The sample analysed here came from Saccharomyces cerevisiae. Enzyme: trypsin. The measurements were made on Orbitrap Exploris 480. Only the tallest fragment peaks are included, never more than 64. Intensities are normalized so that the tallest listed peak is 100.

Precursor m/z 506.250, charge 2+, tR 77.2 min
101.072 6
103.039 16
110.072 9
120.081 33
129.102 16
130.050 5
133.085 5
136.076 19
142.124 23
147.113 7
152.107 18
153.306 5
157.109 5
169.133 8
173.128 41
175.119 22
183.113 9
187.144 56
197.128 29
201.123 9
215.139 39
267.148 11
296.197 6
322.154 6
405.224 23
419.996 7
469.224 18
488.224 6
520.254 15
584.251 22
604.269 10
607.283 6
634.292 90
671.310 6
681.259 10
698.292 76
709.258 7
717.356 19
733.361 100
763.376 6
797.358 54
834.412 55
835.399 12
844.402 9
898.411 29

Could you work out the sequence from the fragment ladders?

The precursor at m/z 506.250, charge 2+, has a neutral mass of 1010.485 Da.

Take water plus a proton (19.018) as the start and read the y series from the C-terminus:
y1 175.119: +156.101 = R
y2 322.154: +147.035 = M(+15.99)
y3 469.224: +147.070 = F
y4 584.251: +115.027 = D
y5 698.292: +114.041 = N
y6 797.358: +99.066 = V
y7 898.411: +101.053 = T
The last y ion falls 113.08 short of MH+, which corresponds to L/I

The peptide that matches is LTVNDFM[+15.9949]R, with a calculated mass of 1010.486 Da. These steps cannot tell L from I.

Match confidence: confident
Marked peaks: 120.081 = immonium F, 157.109 = y1-H2O, 173.128 = internal TV-CO, 175.119 = y1, 183.113 = internal TV-H2O, 187.144 = a2, 197.128 = b2-H2O, 201.123 = internal TV, 215.139 = b2, 296.197 = b3-H2O, 322.154 = y2, 405.224 = y3-CH4SO, 469.224 = y3, 520.254 = y4-CH4SO, 584.251 = y4, 634.292 = y5-CH4SO, 698.292 = y5, 733.361 = y6-CH4SO, 797.358 = y6, 834.412 = y7-CH4SO, 898.411 = y7